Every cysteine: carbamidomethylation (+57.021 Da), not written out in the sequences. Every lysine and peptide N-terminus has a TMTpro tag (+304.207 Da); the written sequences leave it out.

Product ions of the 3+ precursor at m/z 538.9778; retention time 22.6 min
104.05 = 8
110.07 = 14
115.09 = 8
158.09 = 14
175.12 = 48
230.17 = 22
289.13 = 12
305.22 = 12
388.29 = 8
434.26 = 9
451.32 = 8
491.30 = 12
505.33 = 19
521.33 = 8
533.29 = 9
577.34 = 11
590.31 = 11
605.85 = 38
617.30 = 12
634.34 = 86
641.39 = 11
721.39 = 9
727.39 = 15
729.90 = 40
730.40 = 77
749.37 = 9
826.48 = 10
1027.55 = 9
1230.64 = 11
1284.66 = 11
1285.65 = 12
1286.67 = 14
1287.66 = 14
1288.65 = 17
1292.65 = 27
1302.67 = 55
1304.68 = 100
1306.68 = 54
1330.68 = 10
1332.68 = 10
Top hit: EKDTAGVMR
P(correct): 0.99
PTMs: only the fixed ones; Backbone bonds with an ion: 7 of 8; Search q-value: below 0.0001; Protein: Protein phosphatase 1 regulatory subunit 12A (Ppp1r12a, Q9DBR7); Order not shown by the fragments: V7-M8
Interpreted peaks: 104.05 = Imm-M | 158.09 = y1-NH3 | 175.12 = y1 | 289.13 = y2-NH3 | 305.22 = intact tag | 434.26 = b1 | 491.30 = b3^2 | 533.29 = y5 | 577.34 = b5^2 | 605.85 = b6^2 | 634.34 = y6 | 749.37 = y7

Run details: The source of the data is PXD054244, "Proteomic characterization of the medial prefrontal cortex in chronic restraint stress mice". The sample comes from Mus musculus. Experimental condition: material: medial prefrontal cortex. Protease used: trypsin. Tandem mass spectra were obtained on Orbitrap Fusion Lumos.